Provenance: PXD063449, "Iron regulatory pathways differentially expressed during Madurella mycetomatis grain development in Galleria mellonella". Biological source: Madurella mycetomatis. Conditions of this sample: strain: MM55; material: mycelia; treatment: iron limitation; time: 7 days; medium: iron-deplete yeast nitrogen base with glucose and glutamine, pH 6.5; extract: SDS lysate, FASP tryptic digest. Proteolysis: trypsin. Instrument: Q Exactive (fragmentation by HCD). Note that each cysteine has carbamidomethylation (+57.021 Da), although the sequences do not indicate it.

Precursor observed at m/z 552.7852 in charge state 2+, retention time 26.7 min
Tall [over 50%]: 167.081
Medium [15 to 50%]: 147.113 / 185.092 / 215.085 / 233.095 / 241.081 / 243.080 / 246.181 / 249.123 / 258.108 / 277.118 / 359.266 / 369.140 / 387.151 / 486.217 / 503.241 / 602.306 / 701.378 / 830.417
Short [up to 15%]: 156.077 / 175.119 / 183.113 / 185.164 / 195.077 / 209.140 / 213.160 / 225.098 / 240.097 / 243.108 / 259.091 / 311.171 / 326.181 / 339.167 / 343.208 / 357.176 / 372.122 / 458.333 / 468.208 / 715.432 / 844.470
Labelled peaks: 147.11 = y1, 233.10 = a2, 243.08 = b2-H2O, 246.18 = y2, 339.17 = EQV-H2O internal, 357.18 = EQV internal, 359.27 = y3, 369.14 = EEQ-H2O internal, 372.12 = b3-H2O, 387.15 = EEQ internal, 458.33 = y4, 486.22 = EEQV internal, 715.43 = y6, 844.47 = y7
Sequence: EMEEQVIVK [99%]
Formula: C47H81N11O17S
Calculated mass: 1103.5533 Da
Bond coverage: 6 of 8
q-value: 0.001
Species: Madurella mycetomatis
Stretches of unproven order: E1-M2, E4-Q5
Probably co-isolated: FEEVVCPAR [z=2] - 175.12 = y1, 277.12 = b2, 343.21 = y3, 503.24 = y4, 602.31 = y5, 701.38 = y6, 830.42 = y7